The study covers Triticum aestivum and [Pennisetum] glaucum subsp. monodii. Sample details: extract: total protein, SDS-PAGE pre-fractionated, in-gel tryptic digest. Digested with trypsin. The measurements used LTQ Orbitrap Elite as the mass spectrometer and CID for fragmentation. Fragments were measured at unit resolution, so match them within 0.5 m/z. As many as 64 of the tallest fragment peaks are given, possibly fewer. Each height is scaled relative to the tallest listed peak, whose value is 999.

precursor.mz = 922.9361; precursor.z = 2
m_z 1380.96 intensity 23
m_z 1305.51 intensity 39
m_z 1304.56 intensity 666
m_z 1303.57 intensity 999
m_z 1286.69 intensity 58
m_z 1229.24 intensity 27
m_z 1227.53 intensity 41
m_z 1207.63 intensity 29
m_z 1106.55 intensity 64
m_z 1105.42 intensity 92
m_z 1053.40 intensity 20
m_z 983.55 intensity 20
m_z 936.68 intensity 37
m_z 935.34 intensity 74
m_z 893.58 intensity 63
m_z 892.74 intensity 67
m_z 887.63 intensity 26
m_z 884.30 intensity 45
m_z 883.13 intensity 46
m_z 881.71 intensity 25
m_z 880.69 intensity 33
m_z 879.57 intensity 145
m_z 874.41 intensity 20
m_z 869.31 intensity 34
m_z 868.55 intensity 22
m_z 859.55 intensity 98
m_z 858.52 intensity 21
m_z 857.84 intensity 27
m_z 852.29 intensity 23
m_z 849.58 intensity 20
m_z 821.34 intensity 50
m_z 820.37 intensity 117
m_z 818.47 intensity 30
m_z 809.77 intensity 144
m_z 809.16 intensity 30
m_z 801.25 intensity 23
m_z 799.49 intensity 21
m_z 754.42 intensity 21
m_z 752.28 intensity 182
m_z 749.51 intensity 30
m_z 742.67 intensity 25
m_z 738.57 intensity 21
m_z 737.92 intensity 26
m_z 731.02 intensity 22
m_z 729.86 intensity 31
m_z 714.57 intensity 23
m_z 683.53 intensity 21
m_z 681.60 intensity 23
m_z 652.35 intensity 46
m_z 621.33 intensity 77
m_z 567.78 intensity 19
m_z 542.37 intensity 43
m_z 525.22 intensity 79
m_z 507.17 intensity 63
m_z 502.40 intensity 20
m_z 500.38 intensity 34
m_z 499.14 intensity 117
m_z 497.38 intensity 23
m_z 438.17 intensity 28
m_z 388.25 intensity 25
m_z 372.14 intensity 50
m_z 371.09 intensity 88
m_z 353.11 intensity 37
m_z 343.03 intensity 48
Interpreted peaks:
m/z 820.37: y7
m/z 935.34: y8 +D
m/z 1105.42: y10 +GL
m/z 1303.57: y12 +PT
m/z 652.35: y12^2+
m/z 737.92: y13^2+ +K(+43.01)
m/z 879.57: y16^2+ +PDA
m/z 371.09: b4
m/z 353.11: b4-18
m/z 525.22: b5-17
m/z 343.03: a4
m/z 821.34: y7 isotope
m/z 1106.55: y10 isotope
m/z 1304.56: y12 isotope
Shortlist: {"SPDAK(+43.01)PTGLDAQTSEER": 0.85, "(+43.01)-SPDAKPTGLDAQTSEER": 0.05}
Too few site-determining ions to place the modification firmly.
Modified residues: carbamylation on K5; Precursor error: +1.5 ppm; Explained intensity: 56%; Bond coverage: 6 of 16